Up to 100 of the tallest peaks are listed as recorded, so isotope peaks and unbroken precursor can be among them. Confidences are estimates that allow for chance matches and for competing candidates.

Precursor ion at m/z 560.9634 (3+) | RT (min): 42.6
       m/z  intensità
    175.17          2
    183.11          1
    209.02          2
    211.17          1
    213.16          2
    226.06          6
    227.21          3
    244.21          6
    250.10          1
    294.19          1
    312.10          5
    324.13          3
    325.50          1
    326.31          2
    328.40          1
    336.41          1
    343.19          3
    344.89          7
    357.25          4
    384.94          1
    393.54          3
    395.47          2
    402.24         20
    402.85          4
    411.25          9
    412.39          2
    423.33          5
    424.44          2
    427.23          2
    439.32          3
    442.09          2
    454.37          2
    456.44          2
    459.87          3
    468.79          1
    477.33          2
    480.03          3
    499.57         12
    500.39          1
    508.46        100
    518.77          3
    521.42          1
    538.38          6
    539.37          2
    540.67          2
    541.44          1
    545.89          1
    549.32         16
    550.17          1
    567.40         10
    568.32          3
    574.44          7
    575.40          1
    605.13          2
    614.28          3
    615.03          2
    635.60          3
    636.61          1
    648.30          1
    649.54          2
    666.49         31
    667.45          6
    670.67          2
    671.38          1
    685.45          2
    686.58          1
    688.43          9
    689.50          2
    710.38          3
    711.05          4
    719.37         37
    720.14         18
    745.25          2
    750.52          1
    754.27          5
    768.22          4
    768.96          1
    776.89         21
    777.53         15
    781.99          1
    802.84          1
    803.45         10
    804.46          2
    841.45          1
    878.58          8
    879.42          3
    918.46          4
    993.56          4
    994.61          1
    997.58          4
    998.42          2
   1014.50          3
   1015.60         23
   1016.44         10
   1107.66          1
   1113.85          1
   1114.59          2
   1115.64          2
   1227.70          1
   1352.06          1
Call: KDPIIVPDN[Deamidated]NYVHR (0.95)
Elemental formula: C75H117N21O23 | Monoisotopic mass: 1679.8631 Da | Intensity explained: 68% | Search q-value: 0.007
Annotated peaks:
  508.46 y8++
  719.37 y12++
  666.49 b6
  1015.60 y8
  776.89 y13++
  402.24 y6++
  499.57 y8-H2O++
  803.45 y6
  1016.44 y8 M+1
  567.40 b5
  688.43 y5
  411.25 y3
  878.58 b8
  574.44 y4
  344.89 y5++
  244.21 b2
  667.45 b6 M+1
  312.10 y2
  918.46 y7
  993.56 b9
  614.28 y10++
  879.42 b8 M+1
  459.87 y7++
  324.13 b3-NH3
  568.32 b5 M+1
  1114.59 y9
  175.17 y1
  649.54 b6-NH3
  804.46 y6 M+1
  1115.64 y9 M+1
  412.39 y3 M+1
  689.50 y5 M+1
  575.40 y4 M+1
  994.61 b9 M+1
  1227.70 y10
  1107.66 b10

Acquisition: Organism of origin: Oncorhynchus mykiss. The sample: material: egg; extract: 1% SDS lysate, in-gel trypsin digest. Protease used: trypsin. The spectra come from LTQ Orbitrap Elite, and fragmentation was by CID. Expect fragment mass errors of up to 0.5 m/z.